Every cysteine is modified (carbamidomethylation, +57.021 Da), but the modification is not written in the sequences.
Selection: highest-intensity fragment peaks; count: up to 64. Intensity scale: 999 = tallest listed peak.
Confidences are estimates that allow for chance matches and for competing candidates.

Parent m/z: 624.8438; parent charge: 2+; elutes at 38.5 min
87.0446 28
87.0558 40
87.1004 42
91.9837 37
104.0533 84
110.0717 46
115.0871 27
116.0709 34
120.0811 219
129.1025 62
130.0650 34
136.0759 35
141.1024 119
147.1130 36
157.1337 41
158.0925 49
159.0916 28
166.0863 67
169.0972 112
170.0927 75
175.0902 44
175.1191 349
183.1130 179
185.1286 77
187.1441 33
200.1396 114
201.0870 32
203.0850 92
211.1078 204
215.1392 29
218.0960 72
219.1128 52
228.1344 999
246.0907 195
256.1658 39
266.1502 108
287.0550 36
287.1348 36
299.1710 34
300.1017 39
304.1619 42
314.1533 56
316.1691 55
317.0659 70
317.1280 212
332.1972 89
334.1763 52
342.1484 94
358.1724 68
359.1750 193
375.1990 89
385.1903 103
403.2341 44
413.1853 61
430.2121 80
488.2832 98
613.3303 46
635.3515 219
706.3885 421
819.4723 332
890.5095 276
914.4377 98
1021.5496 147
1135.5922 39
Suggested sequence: INMALAFIAER - very high, 99%
PTMs: none | Molecular formula: C56H93N15O15S | Calculated monoisotopic mass: 1247.6696 Da | Error: +2.7 ppm | Bonds covered: 10 of 10 | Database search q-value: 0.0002 | Protein match: Glutamate--tRNA ligase (gltX, A0AAW4B9U9) | Protein positions: 460-470 | Species: Vibrio anguillarum | Precursor neutral mass: 1247.673 Da
Interpreted peaks:
87.0446 28 unknown
87.0558 40 imm N
87.1004 42 unknown
91.9837 37 unknown
104.0533 84 imm M
110.0717 46 unknown
115.0871 27 unknown
116.0709 34 unknown
120.0811 219 imm F
129.1025 62 unknown
130.0650 34 unknown
136.0759 35 unknown
141.1024 119 unknown
147.1130 36 unknown
157.1337 41 internal AL-CO
158.0925 49 y1-NH3
159.0916 28 unknown
166.0863 67 unknown
169.0972 112 unknown
170.0927 75 unknown
175.0902 44 internal MA-CO
175.1191 349 y1
183.1130 179 unknown
185.1286 77 internal AL
187.1441 33 unknown
200.1396 114 a2
201.0870 32 internal AE
203.0850 92 internal MA
211.1078 204 b2-NH3
215.1392 29 unknown
218.0960 72 internal NM-CO
219.1128 52 internal AF
228.1344 999 b2
246.0907 195 internal NM
256.1658 39 internal ALA
266.1502 108 unknown
287.0550 36 unknown
287.1348 36 y2-NH3
299.1710 34 unknown
300.1017 39 unknown
304.1619 42 y2
314.1533 56 unknown
316.1691 55 internal MAL
317.0659 70 unknown
317.1280 212 internal NMA
332.1972 89 internal LAF
334.1763 52 unknown
342.1484 94 b3-NH3
358.1724 68 y3-NH3
359.1750 193 b3
375.1990 89 y3
385.1903 103 unknown
403.2341 44 internal ALAF
413.1853 61 b4-NH3
430.2121 80 b4
488.2832 98 y4
613.3303 46 unknown
635.3515 219 y5
706.3885 421 y6
819.4723 332 y7
890.5095 276 y8
914.4377 98 unknown
1021.5496 147 y9
1135.5922 39 y10

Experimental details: The sample was taken from Vibrio anguillarum. Proteolysis: trypsin. Recorded with HCD fragmentation (instrument: Q Exactive).